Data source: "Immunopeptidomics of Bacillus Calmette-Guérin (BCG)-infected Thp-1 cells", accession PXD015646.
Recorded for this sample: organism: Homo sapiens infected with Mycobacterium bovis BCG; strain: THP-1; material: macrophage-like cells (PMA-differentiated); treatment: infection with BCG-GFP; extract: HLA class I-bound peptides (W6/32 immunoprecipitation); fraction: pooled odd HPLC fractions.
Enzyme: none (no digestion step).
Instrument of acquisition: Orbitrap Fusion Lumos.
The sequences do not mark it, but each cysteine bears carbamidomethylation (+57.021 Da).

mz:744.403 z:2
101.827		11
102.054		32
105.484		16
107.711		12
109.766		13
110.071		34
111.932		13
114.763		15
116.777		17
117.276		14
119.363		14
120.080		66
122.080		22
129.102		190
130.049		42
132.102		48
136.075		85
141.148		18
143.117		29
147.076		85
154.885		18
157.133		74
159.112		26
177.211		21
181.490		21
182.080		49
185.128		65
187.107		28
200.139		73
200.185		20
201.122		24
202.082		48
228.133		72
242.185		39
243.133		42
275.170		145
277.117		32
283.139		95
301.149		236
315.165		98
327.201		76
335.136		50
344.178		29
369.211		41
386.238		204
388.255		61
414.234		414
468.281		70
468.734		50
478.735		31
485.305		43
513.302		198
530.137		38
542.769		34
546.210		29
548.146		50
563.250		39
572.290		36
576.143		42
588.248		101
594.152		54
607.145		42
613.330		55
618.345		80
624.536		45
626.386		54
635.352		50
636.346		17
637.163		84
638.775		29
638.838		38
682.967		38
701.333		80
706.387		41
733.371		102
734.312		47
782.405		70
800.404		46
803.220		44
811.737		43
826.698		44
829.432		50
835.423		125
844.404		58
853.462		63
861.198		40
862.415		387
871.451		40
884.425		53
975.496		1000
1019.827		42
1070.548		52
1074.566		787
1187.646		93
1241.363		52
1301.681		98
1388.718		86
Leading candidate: VSNLVIEDTELKQ (confident)
PTMs: none; Calculated monoisotopic mass: 1486.7879 Da; Share of listed intensity explained: 62%; Bond coverage: 11 of 12; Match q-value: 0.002; Protein match: Adenylyl cyclase-associated protein 1 (CAP1, Q01518); Residues: 337-349
Explained peaks: 102.054 [immonium E], 130.049 [y1-17], 147.076 [y1], 159.112 [a2], 187.107 [b2], 200.139 [internal NL-28], 202.082 [internal SN], 228.133 [internal NL], 242.185 [internal LK], 243.133 [internal IE], 275.170 [y2], 283.139 [b3-18], 301.149 [b3], 315.165 [internal SNL], 327.201 [internal NLV], 344.178 [internal TEL], 386.238 [a4], 388.255 [y3], 414.234 [b4], 485.305 [a5], 513.302 [b5], 618.345 [y5], 626.386 [b6], 733.371 [y6], 844.404 [y7-18], 862.415 [y7], 975.496 [y8], 1074.566 [y9], 1187.646 [y10], 1301.681 [y11], 1388.718 [y12]